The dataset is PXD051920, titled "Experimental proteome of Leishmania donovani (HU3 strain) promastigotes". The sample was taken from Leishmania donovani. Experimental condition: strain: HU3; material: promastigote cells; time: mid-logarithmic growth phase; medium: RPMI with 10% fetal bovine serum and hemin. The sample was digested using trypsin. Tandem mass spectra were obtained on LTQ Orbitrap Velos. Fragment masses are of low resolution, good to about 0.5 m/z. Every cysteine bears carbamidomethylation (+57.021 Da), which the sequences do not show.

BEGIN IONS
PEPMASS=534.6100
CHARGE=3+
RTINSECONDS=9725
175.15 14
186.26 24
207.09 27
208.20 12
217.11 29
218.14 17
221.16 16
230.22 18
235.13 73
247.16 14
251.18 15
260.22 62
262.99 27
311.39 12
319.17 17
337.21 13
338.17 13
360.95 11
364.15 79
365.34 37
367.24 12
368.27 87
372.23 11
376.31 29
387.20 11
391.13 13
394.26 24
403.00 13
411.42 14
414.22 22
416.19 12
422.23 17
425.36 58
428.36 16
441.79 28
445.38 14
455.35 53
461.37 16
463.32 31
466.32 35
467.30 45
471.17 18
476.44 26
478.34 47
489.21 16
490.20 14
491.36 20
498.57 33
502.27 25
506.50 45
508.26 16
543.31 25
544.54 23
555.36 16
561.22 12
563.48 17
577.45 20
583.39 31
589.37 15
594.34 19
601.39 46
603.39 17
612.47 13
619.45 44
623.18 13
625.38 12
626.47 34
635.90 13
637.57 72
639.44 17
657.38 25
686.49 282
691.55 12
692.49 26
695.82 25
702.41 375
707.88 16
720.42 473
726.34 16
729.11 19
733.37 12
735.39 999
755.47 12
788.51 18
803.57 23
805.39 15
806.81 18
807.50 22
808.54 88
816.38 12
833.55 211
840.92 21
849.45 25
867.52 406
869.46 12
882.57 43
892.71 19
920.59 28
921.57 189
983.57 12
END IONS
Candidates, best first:
- KLDDFTFPCLFAK (confidence 0.99)
Elemental formula: C76H112N16O20S
Mass error: +7.6 ppm
Backbone bonds with an ion: 3 of 12
Measured neutral mass: 1600.808 Da
Residues the ladder does not order: K1-T6, P8-C9, L10-K13
Matched peaks: y6++ (368.27) | y7++ (441.79) | b4-NH3+ (455.35) | y4+ (478.34) | b5-H2O+ (601.39) | b6-H2O+ (702.41) | b6+ (720.42) | y6+ (735.39) | b7-H2O+ (849.45) | b7+ (867.52) | y7+ (882.57)